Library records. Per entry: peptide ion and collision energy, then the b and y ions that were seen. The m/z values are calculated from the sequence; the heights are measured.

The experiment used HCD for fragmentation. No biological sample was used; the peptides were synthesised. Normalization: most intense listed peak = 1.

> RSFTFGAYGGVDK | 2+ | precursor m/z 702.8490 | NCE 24
pk 262.140 1.000 y2
pk 1143.558 0.978 b11
pk 1258.585 0.857 b12
pk 147.113 0.675 y1
pk 767.383 0.551 b7
pk 1044.490 0.481 b10
pk 930.447 0.475 b8
pk 475.251 0.403 y5
pk 638.314 0.308 y6
pk 987.468 0.254 b9
pk 639.325 0.199 b5
pk 494.238 0.092 b9²⁺
pk 1248.589 0.085 y12
pk 766.373 0.082 y8
pk 361.208 0.076 y3
pk 418.230 0.073 y4
pk 522.749 0.067 b10²⁺
pk 696.346 0.052 b6

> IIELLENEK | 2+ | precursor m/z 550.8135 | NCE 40
pk 147.113 1.000 y1
pk 227.175 0.572 b2
pk 390.198 0.431 y3
pk 632.325 0.330 y5
pk 874.452 0.297 y7
pk 519.241 0.260 y4
pk 745.409 0.246 y6
pk 356.218 0.219 b3

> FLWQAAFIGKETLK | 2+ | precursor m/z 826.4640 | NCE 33
pk 1077.630 1.000 y10
pk 1006.593 0.672 y9
pk 675.404 0.585 y6
pk 935.556 0.489 y8
pk 696.388 0.431 y12²⁺
pk 261.160 0.418 b2
pk 788.488 0.371 y7
pk 1205.689 0.348 y11
pk 1034.546 0.326 b9
pk 447.239 0.213 b3
pk 1391.768 0.206 y12
pk 147.113 0.198 y1
pk 646.335 0.188 b5
pk 646.345 0.188 b11²⁺
pk 490.287 0.178 y4
pk 575.298 0.176 b4
pk 361.245 0.110 y3
pk 260.197 0.105 y2
pk 603.348 0.096 y11²⁺
pk 618.382 0.092 y5
pk 752.930 0.079 y13²⁺
pk 864.440 0.053 b7
pk 539.319 0.044 y10²⁺
pk 977.524 0.037 b8
pk 1291.683 0.030 b11

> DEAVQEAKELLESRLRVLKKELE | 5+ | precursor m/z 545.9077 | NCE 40
pk 148.060 1.000 y1
pk 245.077 0.553 b2
pk 261.145 0.417 y2
pk 685.416 0.304 y17³⁺
pk 457.621 0.269 y11³⁺
pk 728.430 0.232 y18³⁺
pk 619.039 0.181 y15³⁺
pk 928.054 0.153 y15²⁺
pk 685.928 0.131 y11²⁺
pk 316.114 0.131 b3
pk 661.737 0.127 y16³⁺
pk 771.116 0.118 y19³⁺
pk 1027.620 0.096 y17²⁺
pk 992.102 0.095 y16²⁺
pk 538.330 0.083 y13³⁺
pk 518.282 0.079 y4
pk 863.533 0.073 y14²⁺
pk 576.024 0.072 y14³⁺

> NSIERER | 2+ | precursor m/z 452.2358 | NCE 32
pk 175.119 1.000 y1
pk 202.082 0.500 b2
pk 395.214 0.468 y6²⁺
pk 729.353 0.445 b6
pk 304.162 0.251 y2
pk 351.698 0.215 y5²⁺
pk 702.389 0.199 y5
pk 589.305 0.194 y4
pk 460.263 0.177 y3
pk 600.310 0.175 b5
pk 315.166 0.156 b3
pk 789.421 0.070 y6
pk 295.156 0.030 y4²⁺

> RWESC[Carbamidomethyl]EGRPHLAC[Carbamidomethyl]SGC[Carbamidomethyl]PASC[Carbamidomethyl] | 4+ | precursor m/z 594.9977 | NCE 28
pk 179.048 1.000 y1
pk 266.081 0.877 y2
pk 972.407 0.345 b16²⁺
pk 648.607 0.345 b16³⁺
pk 648.289 0.295 b10²⁺
pk 892.391 0.281 b15²⁺
pk 740.349 0.211 b12²⁺
pk 434.170 0.100 y4
pk 547.245 0.094 b13³⁺
pk 576.256 0.086 b14³⁺
pk 493.902 0.084 b12³⁺
pk 470.223 0.079 b11³⁺
pk 531.233 0.067 b8²⁺
pk 820.364 0.060 b13²⁺
pk 704.637 0.057 b18³⁺
pk 432.528 0.040 b10³⁺
pk 848.336 0.034 b6
pk 733.647 0.030 b19³⁺
pk 559.262 0.030 b4
pk 472.230 0.028 b3
pk 680.958 0.023 b17³⁺
pk 863.880 0.021 b14²⁺
pk 1056.451 0.017 b18²⁺
pk 905.357 0.015 b7
pk 579.759 0.015 b9²⁺

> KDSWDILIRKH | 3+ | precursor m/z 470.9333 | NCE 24
pk 641.849 1.000 y10²⁺
pk 628.362 0.946 b10²⁺
pk 156.077 0.652 y1
pk 390.266 0.577 y6²⁺
pk 632.267 0.403 b5
pk 584.335 0.339 y9²⁺
pk 553.357 0.299 y4
pk 666.441 0.194 y5
pk 745.352 0.176 b6
pk 333.724 0.119 y5²⁺
pk 440.273 0.086 y3
pk 1127.621 0.057 b9
pk 277.182 0.052 y4²⁺
pk 540.819 0.047 y8²⁺
pk 564.314 0.044 b9²⁺
pk 244.129 0.041 b2
pk 779.525 0.037 y6
pk 858.436 0.036 b7
pk 447.780 0.025 y7²⁺
pk 284.172 0.022 y2
pk 894.552 0.016 y7
pk 429.721 0.014 b7²⁺
pk 316.637 0.014 b5²⁺
pk 331.161 0.013 b3

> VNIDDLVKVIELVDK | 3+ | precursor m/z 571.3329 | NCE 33
pk 214.119 1.000 b2
pk 262.140 0.965 y2
pk 806.961 0.683 y14²⁺
pk 749.940 0.682 y13²⁺
pk 693.398 0.655 y12²⁺
pk 943.582 0.497 y8
pk 815.487 0.472 y7
pk 716.419 0.415 y6
pk 635.884 0.404 y11²⁺
pk 147.113 0.400 y1
pk 361.208 0.349 y3
pk 474.292 0.318 y4
pk 603.335 0.317 y5
pk 1042.651 0.196 y9
pk 472.295 0.167 y8²⁺
pk 578.371 0.143 y10²⁺
pk 1385.789 0.101 y12
pk 521.829 0.086 y9²⁺
pk 897.504 0.080 b8
pk 1155.735 0.046 y10
pk 1270.762 0.044 y11
pk 327.203 0.039 b3
pk 557.257 0.037 b5
pk 769.409 0.023 b7
pk 996.572 0.021 b9
pk 1351.783 0.018 b12
pk 1238.699 0.016 b11
pk 442.230 0.014 b4
pk 358.713 0.011 y6²⁺
pk 676.395 0.009 b12²⁺
pk 237.650 0.002 y4²⁺

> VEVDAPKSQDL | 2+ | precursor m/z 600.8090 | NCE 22
pk 229.118 1.000 b2
pk 972.500 0.722 y9
pk 687.367 0.613 y6
pk 873.431 0.490 y8
pk 514.251 0.212 b5
pk 328.187 0.210 b3
pk 758.404 0.208 y7
pk 535.262 0.204 b10²⁺
pk 486.753 0.183 y9²⁺
pk 247.129 0.120 y2
pk 954.489 0.117 b9
pk 443.214 0.113 b4
pk 1069.516 0.068 b10
pk 551.275 0.052 y10²⁺
pk 1101.542 0.045 y10
pk 132.102 0.039 y1
pk 477.748 0.026 b9²⁺
pk 590.314 0.022 y5
pk 462.219 0.013 y4
pk 826.430 0.012 b8
pk 379.706 0.010 y7²⁺
pk 611.304 0.009 b6
pk 739.398 0.008 b7
pk 375.187 0.008 y3
pk 344.187 0.004 y6²⁺
pk 437.219 0.003 y8²⁺

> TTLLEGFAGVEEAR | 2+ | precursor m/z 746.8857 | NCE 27
pk 935.458 1.000 y9
pk 1064.501 0.764 y10
pk 660.331 0.568 y6
pk 731.368 0.492 y7
pk 316.187 0.446 b3
pk 1177.585 0.310 y11
pk 878.437 0.233 y8
pk 429.271 0.185 b4
pk 203.103 0.184 b2
pk 504.241 0.158 y4
pk 246.156 0.096 y2
pk 558.313 0.091 b5
pk 1290.669 0.082 y12
pk 375.199 0.074 y3
pk 603.310 0.071 y5
pk 645.838 0.060 y12²⁺
pk 589.296 0.055 y11²⁺
pk 615.335 0.036 b6
pk 833.440 0.027 b8
pk 762.403 0.027 b7
pk 532.754 0.024 y10²⁺
pk 175.119 0.021 y1
pk 890.462 0.011 b9
pk 989.530 0.008 b10
pk 696.362 0.006 y13²⁺
pk 439.722 0.003 y8²⁺
pk 1118.573 0.003 b11
pk 366.188 0.002 y7²⁺

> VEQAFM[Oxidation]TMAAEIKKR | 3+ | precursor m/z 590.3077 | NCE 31
pk 706.873 1.000 y12²⁺
pk 770.902 0.967 y13²⁺
pk 229.118 0.805 b2
pk 671.354 0.743 y11²⁺
pk 597.820 0.639 y10²⁺
pk 815.510 0.593 y7
pk 175.119 0.547 y1
pk 524.303 0.471 y9²⁺
pk 835.424 0.405 y14²⁺
pk 744.473 0.362 y6
pk 1047.598 0.351 y9
pk 357.177 0.265 b3
pk 673.436 0.223 y5
pk 946.550 0.218 y8
pk 544.393 0.198 y4
pk 431.309 0.168 y3
pk 473.779 0.160 y8²⁺
pk 303.214 0.138 y2
pk 428.214 0.117 b4
pk 408.259 0.109 y7²⁺
pk 372.740 0.097 y6²⁺
pk 1194.633 0.082 y10
pk 272.700 0.049 y4²⁺

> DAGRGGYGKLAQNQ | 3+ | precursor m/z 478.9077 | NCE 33
pk 147.076 1.000 y1
pk 187.071 0.423 b2
pk 734.322 0.395 b8
pk 244.093 0.378 b3
pk 523.773 0.372 b11²⁺
pk 261.119 0.355 y2
pk 587.802 0.352 b12²⁺
pk 488.254 0.309 b10²⁺
pk 677.300 0.303 b7
pk 514.237 0.297 b6
pk 624.826 0.245 y12²⁺
pk 644.823 0.235 b13²⁺
pk 862.417 0.197 b9
pk 596.315 0.117 y11²⁺
pk 400.194 0.102 b4
pk 431.712 0.092 b9²⁺
pk 975.501 0.076 b10
pk 758.416 0.053 y7
pk 1046.538 0.041 b11
pk 660.344 0.037 y13²⁺
pk 457.215 0.036 b5
pk 389.178 0.032 y3
pk 460.215 0.026 y4
pk 367.664 0.022 b8²⁺
pk 339.154 0.020 b7²⁺
pk 257.622 0.019 b6²⁺

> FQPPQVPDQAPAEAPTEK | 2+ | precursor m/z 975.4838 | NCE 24
pk 837.920 1.000 y16²⁺
pk 1253.601 0.087 y12
pk 697.367 0.046 b6
pk 276.134 0.044 b2
pk 474.256 0.022 y4
pk 1674.812 0.021 b16
pk 1674.833 0.021 y16
pk 842.425 0.018 y8
pk 545.293 0.016 y5
pk 1577.781 0.015 y15
pk 1041.521 0.010 y10
pk 1352.669 0.009 y13
pk 789.394 0.007 y15²⁺
pk 1108.542 0.006 b10
pk 913.463 0.006 y9
pk 373.187 0.005 b3
pk 147.113 0.003 y1
pk 1480.728 0.003 y14
pk 598.298 0.003 b5
pk 674.336 0.003 y6
pk 1476.712 0.003 b14
pk 627.304 0.003 y12²⁺
pk 740.868 0.002 y14²⁺
pk 470.240 0.002 b4
pk 1405.675 0.002 b13
pk 901.950 0.002 y17²⁺
pk 276.155 0.002 y2
pk 377.203 0.002 y3

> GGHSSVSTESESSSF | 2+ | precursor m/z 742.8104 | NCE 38
pk 253.118 1.000 y2
pk 166.086 0.878 y1
pk 525.242 0.468 b6
pk 339.141 0.390 b4
pk 252.109 0.370 b3
pk 842.364 0.342 b9
pk 612.274 0.265 b7
pk 426.173 0.236 b5
pk 929.396 0.189 b10
pk 713.321 0.157 b8
pk 340.150 0.108 y3
pk 1058.438 0.092 b11
pk 1145.471 0.052 b12
pk 465.202 0.044 b10²⁺
pk 427.182 0.040 y4
pk 573.239 0.039 b12²⁺
pk 1059.448 0.037 y10
pk 421.686 0.036 b9²⁺
pk 660.271 0.026 b14²⁺
pk 357.164 0.024 b8²⁺
pk 1232.503 0.021 b13